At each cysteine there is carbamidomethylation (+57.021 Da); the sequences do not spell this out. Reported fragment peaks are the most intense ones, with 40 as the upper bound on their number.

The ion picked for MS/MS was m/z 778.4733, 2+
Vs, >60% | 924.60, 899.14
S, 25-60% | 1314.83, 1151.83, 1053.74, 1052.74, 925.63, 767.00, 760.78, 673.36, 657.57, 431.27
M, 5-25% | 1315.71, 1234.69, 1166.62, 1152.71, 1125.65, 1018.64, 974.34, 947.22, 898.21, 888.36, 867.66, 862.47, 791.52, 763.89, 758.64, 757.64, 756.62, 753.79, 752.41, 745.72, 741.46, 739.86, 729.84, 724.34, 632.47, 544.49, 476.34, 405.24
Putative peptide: LQYVQGPLLIAVNK 99%
Molecular formula: C73H122N18O19
Calculated mass: 1554.9134 Da
Precursor mass error: +12.0 ppm
Bond coverage: 8 of 13
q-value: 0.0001
Measured neutral mass: 1554.932 Da
Order not fixed by the main ion series: L1-Q2, P7-L8, A11-K14
Peak identities: 405.24 (b3+); 431.27 (y4+); 476.34 (a4+); 544.49 (y5+); 632.47 (b5+); 657.57 (y6+); 867.66 (y8+); 924.60 (y9+); 925.63 (y9+ iso1); 1052.74 (y10+); 1053.74 (y10+ iso1); 1125.65 (b10+); 1151.83 (y11+); 1152.71 (y11+ iso1); 1314.83 (y12+); 1315.71 (y12+ iso1)

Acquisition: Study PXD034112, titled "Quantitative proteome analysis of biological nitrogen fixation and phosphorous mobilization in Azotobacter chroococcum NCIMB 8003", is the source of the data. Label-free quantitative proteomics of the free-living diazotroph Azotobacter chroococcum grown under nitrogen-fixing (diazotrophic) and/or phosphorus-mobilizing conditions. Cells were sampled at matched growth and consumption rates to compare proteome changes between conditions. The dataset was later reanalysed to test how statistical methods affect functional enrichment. Recorded for this sample: organism: Azotobacter chroococcum; strain: NCIMB 8003; material: cells. Proteins were subjected to digestion with trypsin. Which instrument and fragmentation? Orbitrap Fusion and CID. The fragment scans are low resolution (about ±0.5 m/z).